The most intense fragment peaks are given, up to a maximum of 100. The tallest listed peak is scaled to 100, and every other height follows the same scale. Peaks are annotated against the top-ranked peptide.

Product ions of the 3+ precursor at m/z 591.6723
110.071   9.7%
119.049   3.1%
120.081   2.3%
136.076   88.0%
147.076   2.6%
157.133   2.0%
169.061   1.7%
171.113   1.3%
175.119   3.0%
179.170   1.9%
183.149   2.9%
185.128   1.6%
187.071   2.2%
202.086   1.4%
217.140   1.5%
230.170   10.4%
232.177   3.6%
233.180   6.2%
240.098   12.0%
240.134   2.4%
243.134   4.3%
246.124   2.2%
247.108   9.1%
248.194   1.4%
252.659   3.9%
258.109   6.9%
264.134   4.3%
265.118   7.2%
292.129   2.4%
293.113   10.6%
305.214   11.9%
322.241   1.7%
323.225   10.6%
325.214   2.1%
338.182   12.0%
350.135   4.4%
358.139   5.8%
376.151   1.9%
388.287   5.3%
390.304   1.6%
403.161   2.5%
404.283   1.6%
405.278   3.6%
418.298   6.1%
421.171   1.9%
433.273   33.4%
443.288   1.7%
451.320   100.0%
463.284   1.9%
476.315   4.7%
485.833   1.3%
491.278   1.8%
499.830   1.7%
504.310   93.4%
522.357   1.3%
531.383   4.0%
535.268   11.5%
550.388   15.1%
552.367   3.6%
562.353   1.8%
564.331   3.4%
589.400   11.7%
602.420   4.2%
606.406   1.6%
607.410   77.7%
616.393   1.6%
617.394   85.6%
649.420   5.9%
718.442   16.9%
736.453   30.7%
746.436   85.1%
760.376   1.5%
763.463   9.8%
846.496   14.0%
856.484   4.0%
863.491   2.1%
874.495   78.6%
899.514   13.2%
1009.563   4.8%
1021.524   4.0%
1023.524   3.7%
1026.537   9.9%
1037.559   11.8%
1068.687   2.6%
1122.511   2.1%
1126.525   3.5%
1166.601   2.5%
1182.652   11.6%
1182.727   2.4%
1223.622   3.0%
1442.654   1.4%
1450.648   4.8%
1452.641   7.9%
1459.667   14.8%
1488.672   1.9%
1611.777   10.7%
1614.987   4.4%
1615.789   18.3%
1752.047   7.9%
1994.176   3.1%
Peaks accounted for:
| m/z | ion |
|---|---|
| 451.320 | y1 |
| 504.310 | b2 |
| 136.076 | imm. Y |
| 617.394 | b3 |
| 746.436 | b4 |
| 874.495 | b5 |
| 607.410 | y3 |
| 433.273 | b1 |
| 736.453 | y4 |
| 718.442 | y4-H2O |
| 550.388 | y2 |
| 846.496 | a5 |
| 899.514 | y5 |
| 240.098 | internal-EQ-H2O |
| 305.214 | whole tag |
| 1037.559 | b6 |
| 589.400 | a3 |
| 293.113 | internal-YE |
| 265.118 | internal-YE-CO |
| 258.109 | internal-EQ |
| 1009.563 | y6-H2O |
| 476.315 | a2 |
| 350.135 | internal-YEG |
| 264.134 | internal-QY-CO |
| 243.134 | internal-LE |
| 856.484 | b5-H2O |
| 405.278 | a1 |
| 1223.622 | b8 |
| 1166.601 | b7 |
| 403.161 | internal-EQY-H2O |
| 292.129 | internal-QY |
| 187.071 | internal-EG |
| 157.133 | internal-AL-CO |
| 421.171 | internal-EQY |
| 169.061 | internal-EG-H2O |
| 185.128 | internal-AL |
Assignment: (tmtpro)-QALEQYEGVK(tmtpro)
Certainty: firm, 99%
Mods: a TMTpro tag on the N-terminus and a TMTpro tag on K10
Monoisotopic mass: 1771.9965 Da
Intensity explained: 74%
Backbone bonds with an ion: 9 of 9
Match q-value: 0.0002
Protein's organism: Rattus norvegicus
Precursor neutral mass: 1771.995 Da
Order not shown by the fragments: none

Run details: The sample is from Rattus norvegicus. Experimental condition: material: hippocampus; time: aged (70 weeks old at start); tmt mix: ethanol gavage and water gavage rats; fraction: 22. enzyme=trypsin. Instrument | Q Exactive HF.